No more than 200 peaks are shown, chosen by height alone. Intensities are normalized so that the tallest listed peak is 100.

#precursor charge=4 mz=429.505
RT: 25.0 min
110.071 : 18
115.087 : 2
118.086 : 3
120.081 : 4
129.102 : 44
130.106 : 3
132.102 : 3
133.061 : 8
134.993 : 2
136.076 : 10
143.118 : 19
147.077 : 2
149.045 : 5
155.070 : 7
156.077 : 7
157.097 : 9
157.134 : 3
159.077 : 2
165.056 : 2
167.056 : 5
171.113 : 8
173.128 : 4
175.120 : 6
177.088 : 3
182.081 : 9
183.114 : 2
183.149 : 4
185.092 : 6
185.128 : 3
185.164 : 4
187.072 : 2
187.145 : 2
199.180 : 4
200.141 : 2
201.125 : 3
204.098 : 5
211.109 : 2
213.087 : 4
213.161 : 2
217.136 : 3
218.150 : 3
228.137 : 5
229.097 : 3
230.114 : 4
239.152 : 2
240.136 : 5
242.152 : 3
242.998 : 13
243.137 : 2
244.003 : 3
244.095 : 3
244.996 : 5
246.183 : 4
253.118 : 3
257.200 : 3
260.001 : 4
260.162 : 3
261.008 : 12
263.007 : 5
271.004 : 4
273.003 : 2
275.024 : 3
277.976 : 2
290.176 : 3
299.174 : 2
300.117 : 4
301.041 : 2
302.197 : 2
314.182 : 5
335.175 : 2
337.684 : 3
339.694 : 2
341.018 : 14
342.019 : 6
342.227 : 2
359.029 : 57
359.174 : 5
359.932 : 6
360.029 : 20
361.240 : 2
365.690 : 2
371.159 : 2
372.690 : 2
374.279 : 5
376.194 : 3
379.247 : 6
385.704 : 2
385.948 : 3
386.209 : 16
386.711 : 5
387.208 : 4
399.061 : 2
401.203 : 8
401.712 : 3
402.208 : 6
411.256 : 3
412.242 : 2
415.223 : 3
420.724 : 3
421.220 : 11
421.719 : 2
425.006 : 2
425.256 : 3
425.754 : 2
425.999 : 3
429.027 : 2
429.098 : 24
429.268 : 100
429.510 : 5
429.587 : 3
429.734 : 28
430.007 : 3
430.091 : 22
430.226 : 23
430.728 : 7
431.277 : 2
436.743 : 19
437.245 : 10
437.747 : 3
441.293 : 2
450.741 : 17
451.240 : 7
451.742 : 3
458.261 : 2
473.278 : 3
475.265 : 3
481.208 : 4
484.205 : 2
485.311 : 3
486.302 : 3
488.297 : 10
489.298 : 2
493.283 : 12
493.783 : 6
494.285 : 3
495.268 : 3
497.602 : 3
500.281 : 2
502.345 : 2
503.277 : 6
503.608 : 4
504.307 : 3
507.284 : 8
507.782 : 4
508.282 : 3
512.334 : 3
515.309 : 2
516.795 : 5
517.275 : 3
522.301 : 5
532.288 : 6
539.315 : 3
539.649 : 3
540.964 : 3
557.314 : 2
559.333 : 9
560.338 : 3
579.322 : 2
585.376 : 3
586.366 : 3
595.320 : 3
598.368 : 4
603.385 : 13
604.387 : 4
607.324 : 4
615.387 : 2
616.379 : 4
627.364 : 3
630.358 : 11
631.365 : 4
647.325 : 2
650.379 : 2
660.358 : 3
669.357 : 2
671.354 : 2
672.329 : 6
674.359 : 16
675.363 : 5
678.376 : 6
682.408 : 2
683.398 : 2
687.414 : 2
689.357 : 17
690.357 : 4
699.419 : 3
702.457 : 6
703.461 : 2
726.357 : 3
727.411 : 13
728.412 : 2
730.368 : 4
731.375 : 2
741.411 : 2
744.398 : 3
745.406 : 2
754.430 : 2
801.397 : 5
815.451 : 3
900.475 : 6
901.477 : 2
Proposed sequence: AVRGKDCAVIVTQKKV (firm)
Modifications: none
Elemental formula: C74H135N23O21S
Monoisotopic mass: 1713.9924 Da
From protein: Proteasome subunit alpha type-6 (PSMA6, P60900)
Position in protein: 41-56
Measured neutral mass: 1713.991 Da
Fragment ions: 118.086 -> y1, 143.118 -> a2, 171.113 -> b2, 246.183 -> y2, 302.197 -> y5++, 314.182 -> b6++, 365.690 -> b7++, 374.279 -> y3, 401.203 -> b8++, 425.006 -> prec-H2O++++, 425.256 -> prec-NH3++++, 429.510 -> prec++++, 450.741 -> b9++, 451.240 -> b9++ isotope, 451.742 -> b9++ 2nd isotope, 485.311 -> y4-NH3, 502.345 -> y4, 507.284 -> b10++, 507.782 -> b10++ isotope, 508.282 -> b10++ 2nd isotope, 512.334 -> b5, 585.376 -> y5-H2O, 586.366 -> y5-NH3, 603.385 -> y5, 604.387 -> y5 isotope, 627.364 -> b6, 702.457 -> y6, 703.461 -> y6 isotope, 730.368 -> b7, 731.375 -> b7 isotope, 801.397 -> b8, 900.475 -> b9, 901.477 -> b9 isotope

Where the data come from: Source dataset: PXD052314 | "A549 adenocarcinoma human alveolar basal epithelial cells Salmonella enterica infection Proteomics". Species listed for the study: Escherichia coli and Homo sapiens. Experimental condition: strain: A549; material: cells. Prep note: protease digestion skipped. How were the spectra acquired? On Orbitrap Exploris 480, using HCD.